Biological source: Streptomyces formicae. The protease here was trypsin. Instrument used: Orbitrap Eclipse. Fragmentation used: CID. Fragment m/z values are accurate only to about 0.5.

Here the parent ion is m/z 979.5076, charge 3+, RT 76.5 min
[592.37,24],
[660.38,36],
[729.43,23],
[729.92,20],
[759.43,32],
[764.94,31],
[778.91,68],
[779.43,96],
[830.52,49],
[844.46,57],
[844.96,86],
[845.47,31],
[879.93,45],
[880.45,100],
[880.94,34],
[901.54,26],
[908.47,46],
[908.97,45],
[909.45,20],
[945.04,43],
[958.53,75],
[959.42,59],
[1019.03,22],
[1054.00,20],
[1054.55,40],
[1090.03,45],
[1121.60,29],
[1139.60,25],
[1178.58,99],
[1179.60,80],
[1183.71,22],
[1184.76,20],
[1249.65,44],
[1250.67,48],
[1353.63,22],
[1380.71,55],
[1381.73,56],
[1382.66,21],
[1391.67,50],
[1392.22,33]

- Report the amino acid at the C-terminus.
  R = arginine.

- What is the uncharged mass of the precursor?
  Evaluating 3 × (m/z − 1.00728) gives 2935.501 Da.

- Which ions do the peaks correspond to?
  592.37 b9++; 660.38 y7; 729.43 b12++; 759.43 y8; 778.91 b13++; 830.52 y9; 844.46 b14++; 880.45 b15++; 901.54 y10; 908.47 b16++; 958.53 y11; 1054.00 b19++; 1090.03 y24++; 1121.60 y12; 1178.58 y13; 1179.60 y13 isotope; 1183.71 b9; 1184.76 b9 isotope; 1249.65 y14; 1353.63 b26++; 1380.71 y15; 1381.73 b27++

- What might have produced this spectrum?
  {"(+304.21)-ARPEAAGLIGC(+57.02)GVMAGYGAAVNTGGVGR": 0.99}

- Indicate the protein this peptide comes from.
  Formaldehyde dehydrogenase MscR, NAD/mycothiol-dependent / S-nitrosomycothiol reductase MscR (KY5_1139, A0A291Q3T2), residues 152 to 179.

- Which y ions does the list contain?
  y7, y8, y9, y10, y11, y12, y13, y14, y15 and y24.